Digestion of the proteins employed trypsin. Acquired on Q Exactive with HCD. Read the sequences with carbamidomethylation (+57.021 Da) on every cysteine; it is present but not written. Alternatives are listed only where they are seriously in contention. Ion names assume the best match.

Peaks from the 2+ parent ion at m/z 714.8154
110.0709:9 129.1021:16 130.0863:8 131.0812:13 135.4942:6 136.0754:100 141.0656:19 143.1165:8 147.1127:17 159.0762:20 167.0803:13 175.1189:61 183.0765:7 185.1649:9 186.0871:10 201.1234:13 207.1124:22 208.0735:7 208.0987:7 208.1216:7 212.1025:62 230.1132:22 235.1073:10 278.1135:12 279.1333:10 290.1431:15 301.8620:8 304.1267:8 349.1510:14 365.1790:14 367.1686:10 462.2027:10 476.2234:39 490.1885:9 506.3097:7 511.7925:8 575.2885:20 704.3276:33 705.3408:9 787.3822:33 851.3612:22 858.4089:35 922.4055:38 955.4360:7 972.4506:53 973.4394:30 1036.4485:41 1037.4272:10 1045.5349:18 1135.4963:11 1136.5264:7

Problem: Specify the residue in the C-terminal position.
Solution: Arginine, written R.

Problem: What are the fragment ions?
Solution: 131.0812 a2+, 136.0754 Imm-Y, 141.0656 b2-H2O+, 159.0762 b2+, 175.1189 y1+, 186.0871 NA internal, 207.1124 AY-CO internal, 212.1025 b3-H2O+, 230.1132 b3+, 235.1073 AY internal, 278.1135 YN internal, 290.1431 y2+, 349.1510 AYN internal, 476.2234 y3+, 490.1885 b5-NH3+, 575.2885 y4+, 704.3276 y5+, 851.3612 y6+, 858.4089 y7-CH4SO+, 922.4055 y7+, 972.4506 y8-CH4SO+, 1036.4485 y8+

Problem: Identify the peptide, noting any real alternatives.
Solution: ASAYNAM(ox)EVWDR
Probability: 99%